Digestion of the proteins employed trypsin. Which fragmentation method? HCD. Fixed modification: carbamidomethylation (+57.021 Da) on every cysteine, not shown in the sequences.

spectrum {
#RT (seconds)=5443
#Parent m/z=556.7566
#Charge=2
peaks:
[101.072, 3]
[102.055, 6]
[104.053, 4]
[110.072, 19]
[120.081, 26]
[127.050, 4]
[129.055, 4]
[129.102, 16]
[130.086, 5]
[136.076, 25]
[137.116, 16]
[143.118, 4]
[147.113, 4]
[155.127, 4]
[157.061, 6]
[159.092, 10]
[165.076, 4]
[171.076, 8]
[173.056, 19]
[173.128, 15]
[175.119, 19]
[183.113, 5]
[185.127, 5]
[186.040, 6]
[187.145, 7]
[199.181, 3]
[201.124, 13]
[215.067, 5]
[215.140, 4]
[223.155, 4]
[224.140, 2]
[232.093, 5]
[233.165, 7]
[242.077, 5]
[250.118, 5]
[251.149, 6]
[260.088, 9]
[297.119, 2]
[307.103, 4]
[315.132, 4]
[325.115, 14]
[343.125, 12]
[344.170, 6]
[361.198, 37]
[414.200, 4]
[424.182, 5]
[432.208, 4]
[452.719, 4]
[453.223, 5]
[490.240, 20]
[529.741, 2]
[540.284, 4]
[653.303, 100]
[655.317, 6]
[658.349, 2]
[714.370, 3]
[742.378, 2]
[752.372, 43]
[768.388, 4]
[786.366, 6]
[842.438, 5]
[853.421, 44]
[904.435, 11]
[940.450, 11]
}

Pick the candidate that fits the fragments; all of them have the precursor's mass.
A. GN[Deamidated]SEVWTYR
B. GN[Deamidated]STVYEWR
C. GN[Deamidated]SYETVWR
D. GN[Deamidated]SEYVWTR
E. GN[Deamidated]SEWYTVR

B
Ion matches (b and y): 5 for A, 9 for B, 6 for C, 5 for D and 5 for E.

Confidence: 99%
What each peak is: 175.119 -> y1, 361.198 -> y2, 490.240 -> y3, 653.303 -> y4, 752.372 -> y5, 853.421 -> y6, 940.450 -> y7, 173.056 -> b2, 260.088 -> b3, 344.170 -> y2-17, 242.077 -> b3-18, 343.125 -> b4-18, 232.093 -> a3, 173.128 -> int TV-28, 183.113 -> int TV-18, 201.124 -> int TV, 102.055 -> immonium E, 136.076 -> immonium Y, 159.092 -> immonium W